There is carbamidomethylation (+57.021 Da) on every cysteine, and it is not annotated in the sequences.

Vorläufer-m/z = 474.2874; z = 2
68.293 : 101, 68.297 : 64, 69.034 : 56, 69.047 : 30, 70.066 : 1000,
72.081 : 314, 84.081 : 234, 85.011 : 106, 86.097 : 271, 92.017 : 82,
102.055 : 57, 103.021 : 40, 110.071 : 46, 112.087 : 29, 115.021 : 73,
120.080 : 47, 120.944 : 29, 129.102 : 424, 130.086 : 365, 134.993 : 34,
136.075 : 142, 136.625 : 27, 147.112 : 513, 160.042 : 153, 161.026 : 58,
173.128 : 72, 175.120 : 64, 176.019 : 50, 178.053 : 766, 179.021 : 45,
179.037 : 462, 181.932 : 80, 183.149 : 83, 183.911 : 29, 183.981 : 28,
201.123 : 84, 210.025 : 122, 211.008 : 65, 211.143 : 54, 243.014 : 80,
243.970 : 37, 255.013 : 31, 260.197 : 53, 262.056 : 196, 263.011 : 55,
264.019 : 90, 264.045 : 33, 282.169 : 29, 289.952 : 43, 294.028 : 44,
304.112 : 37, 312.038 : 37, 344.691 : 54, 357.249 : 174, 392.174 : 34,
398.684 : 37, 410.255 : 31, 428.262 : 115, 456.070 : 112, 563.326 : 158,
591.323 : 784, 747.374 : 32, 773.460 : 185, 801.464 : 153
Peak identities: 70.066 [immonium P]; 84.081 [immonium K-17]; 86.097 [immonium L/I]; 112.087 [immonium R-17]; 129.102 [y1-18]; 130.086 [y1-17]; 136.075 [immonium Y]; 147.112 [y1]; 173.128 [int LS-28]; 183.149 [int PL-28]; 201.123 [int LS]; 211.143 [int PL]; 260.197 [y2]; 344.691 [b6^2]; 357.249 [y3]; 410.255 [b4-18]; 428.262 [b4]; 563.326 [a5]; 591.323 [b5]; 773.460 [y7-18]; 801.464 [b7]
Ranking:
1) RALSYPLK | highly likely, 85%
PTMs: none | Error: +0.3 ppm | Intensity explained: 56% | Cleavages seen: 4 of 7

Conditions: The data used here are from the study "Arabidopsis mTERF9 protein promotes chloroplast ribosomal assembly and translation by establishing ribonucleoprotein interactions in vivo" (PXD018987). Organism of origin: Arabidopsis thaliana. Digestion enzyme: trypsin. Mass spectrometer: Q Exactive.